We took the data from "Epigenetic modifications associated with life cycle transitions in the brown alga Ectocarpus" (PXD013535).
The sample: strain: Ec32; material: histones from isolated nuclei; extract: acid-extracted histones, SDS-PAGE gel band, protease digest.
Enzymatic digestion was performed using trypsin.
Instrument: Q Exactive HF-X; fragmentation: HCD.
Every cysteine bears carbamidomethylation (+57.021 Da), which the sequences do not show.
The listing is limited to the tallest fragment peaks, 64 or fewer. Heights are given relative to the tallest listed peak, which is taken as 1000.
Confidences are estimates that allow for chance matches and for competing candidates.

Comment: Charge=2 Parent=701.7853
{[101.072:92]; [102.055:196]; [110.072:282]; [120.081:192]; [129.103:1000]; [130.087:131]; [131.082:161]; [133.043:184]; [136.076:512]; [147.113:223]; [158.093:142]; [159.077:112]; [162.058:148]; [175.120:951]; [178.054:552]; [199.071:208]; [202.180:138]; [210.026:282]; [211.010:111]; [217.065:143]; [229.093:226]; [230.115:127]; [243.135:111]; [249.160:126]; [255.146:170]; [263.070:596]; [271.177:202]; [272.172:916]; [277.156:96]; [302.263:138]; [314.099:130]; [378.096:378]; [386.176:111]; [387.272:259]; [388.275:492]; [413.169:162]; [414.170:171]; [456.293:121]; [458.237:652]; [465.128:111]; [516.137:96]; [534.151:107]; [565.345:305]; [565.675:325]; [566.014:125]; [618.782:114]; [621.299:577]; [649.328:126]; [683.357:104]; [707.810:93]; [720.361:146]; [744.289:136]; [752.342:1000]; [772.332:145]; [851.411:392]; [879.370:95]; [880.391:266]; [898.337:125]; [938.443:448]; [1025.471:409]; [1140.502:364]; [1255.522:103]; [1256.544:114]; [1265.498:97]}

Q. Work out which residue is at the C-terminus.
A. R (arginine).

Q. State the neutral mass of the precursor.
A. Using (m/z − 1.00728) × 2, the mass is 1401.556 Da.

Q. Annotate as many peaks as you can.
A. 175.12 -> y1; 272.17 -> y2; 458.24 -> y4; 621.30 -> y5; 752.34 -> y6; 851.41 -> y7; 938.44 -> y8; 1025.47 -> y9; 1140.50 -> y10; 1255.52 -> y11; 263.07 -> b2; 378.10 -> b3; 465.13 -> b4; 158.09 -> y1-NH3; 255.15 -> y2-NH3; 199.07 -> b2-CH4SO; 314.10 -> b3-CH4SO; 534.15 -> b5-H2O; 102.06 -> immonium E; 136.08 -> immonium Y

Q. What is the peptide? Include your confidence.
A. M[Oxidation]DDSSVMYGEPR
Estimated probability: 99%
Not ruled out: none

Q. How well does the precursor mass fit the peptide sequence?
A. The expected m/z is 701.7843, making the error +1.4 ppm.